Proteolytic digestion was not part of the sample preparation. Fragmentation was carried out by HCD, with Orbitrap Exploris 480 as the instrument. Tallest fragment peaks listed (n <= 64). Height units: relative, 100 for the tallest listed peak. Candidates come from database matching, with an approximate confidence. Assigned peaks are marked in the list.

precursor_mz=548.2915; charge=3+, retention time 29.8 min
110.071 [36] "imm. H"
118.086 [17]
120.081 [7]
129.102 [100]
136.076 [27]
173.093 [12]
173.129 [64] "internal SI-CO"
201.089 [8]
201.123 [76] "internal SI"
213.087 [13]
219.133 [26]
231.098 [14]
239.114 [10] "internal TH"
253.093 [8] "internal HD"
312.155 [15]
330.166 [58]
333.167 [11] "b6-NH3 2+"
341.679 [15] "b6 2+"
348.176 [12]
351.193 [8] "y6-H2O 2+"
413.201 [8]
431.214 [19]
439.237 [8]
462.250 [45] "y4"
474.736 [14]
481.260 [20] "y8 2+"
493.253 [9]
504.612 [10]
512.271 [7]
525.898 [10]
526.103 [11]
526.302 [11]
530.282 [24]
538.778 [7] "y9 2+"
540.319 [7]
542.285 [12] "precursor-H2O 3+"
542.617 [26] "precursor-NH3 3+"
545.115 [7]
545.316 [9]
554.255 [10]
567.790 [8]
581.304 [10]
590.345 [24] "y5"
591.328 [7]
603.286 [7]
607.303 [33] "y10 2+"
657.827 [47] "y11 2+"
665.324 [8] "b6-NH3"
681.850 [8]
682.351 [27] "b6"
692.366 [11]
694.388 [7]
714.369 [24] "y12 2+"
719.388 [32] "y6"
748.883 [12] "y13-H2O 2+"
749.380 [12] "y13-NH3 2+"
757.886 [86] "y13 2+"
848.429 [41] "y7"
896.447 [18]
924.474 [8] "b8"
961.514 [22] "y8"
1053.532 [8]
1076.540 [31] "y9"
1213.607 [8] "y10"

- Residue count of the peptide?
  14 amino acid residues.

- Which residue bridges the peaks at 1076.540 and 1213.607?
  The spacing comes out at 137.067. That corresponds to histidine (H), residue mass 137.059.

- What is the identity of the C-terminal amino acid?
  Methionine (M).

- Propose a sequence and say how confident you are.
  KSITHDIEEKGVRM
How sure: near certain

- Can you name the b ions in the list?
  b6 and b8.

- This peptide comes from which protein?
  Septin-9 (SEPTIN9, Q9UHD8, Homo sapiens), residues 343 to 356.